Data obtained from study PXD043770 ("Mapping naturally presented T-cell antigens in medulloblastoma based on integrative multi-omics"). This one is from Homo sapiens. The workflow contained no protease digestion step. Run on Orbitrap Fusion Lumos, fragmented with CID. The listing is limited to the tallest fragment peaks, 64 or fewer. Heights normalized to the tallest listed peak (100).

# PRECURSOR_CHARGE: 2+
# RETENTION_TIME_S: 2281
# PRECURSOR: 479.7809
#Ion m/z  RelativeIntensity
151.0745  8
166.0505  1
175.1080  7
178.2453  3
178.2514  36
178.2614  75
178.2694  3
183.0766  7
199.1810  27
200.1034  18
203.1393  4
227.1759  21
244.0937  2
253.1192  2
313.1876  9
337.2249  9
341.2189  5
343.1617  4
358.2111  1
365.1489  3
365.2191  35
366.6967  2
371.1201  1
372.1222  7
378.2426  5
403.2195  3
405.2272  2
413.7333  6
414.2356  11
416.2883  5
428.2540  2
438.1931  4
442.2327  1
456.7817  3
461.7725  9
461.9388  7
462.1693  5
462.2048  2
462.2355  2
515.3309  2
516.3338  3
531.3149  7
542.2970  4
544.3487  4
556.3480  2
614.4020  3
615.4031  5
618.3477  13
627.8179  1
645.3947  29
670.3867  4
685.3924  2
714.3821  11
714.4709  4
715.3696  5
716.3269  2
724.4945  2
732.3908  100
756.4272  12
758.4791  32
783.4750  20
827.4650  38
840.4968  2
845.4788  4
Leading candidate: LLNSKEAAL
Confidence in the match: 99%
Modified residues: none | Formula: C42H75N11O14 | Calculated mass: 957.5495 Da | Precursor error: -2.3 ppm | Bond coverage: 8 of 8 | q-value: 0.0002 | Protein match: Prelamin-A/C (LMNA, P02545) | Position in protein: 140-148 | Organism: Homo sapiens
Annotation: 203.14 y2+; 403.22 y4+; 531.31 y5+; 618.35 y6+; 732.39 y7+; 366.70 y7++; 845.48 y8+; 227.18 b2+; 341.22 b3+; 428.25 b4+; 556.35 b5+; 685.39 b6+; 756.43 b7+; 827.47 b8+; 414.24 b8++; 714.38 y7-H2O+; 715.37 y7-NH3+; 405.23 b8-H2O++; 199.18 a2+